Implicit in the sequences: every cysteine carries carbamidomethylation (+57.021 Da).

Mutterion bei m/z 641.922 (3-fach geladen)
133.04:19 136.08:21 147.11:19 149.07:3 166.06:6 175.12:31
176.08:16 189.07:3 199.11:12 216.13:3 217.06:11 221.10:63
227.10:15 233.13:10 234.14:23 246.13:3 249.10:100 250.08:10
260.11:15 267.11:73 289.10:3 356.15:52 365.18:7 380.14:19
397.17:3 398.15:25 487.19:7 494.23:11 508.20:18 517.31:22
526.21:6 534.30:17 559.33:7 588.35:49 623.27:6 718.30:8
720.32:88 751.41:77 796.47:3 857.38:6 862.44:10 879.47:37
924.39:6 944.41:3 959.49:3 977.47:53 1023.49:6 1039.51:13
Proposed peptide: EHMQYCMSHPEEMSK
Match confidence: 99%
Elemental formula: C78H118N22O27S4
Matched intensity: 54%
Bond coverage: 11 of 14
Protein: Vesicle-associated membrane protein 727 (VAMP727, Q9M376)
Location: 135-149
Precursor neutral mass: 1922.744 Da
Residues the ladder does not order: E1-H2, Y5-M7
Peak labels: immonium C(cam) 133.04 | immonium Y 136.08 | y1 147.11 | int PE-CO 199.11 | y2-H2O 216.13 | int PE 227.10 | y2 234.14 | b2-H2O 249.10 | int MQ 260.11 | b2 267.11 | int PEE 356.15 | y3 365.18 | b3-H2O 380.14 | int HMQ 397.17 | b3 398.15 | int PEEM 487.19 | y4 494.23 | b4-H2O 508.20 | b4 526.21 | y5 623.27 | y6 720.32 | y7 857.38 | y8 944.41

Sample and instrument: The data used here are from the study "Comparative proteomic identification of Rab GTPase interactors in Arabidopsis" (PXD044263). This sample is of Arabidopsis thaliana origin. Recorded for this sample: strain: Col-0; material: roots; treatment: naphthyl acetic acid; dose: 5 µM; time: 3 days after treatment (17 days growth); medium: 0.3x Murashige and Skoog, 1% sucrose, liquid; extract: anti-GFP co-immunoprecipitation of crosslinked microsomes. enzyme=trypsin. Data acquired on Q Exactive.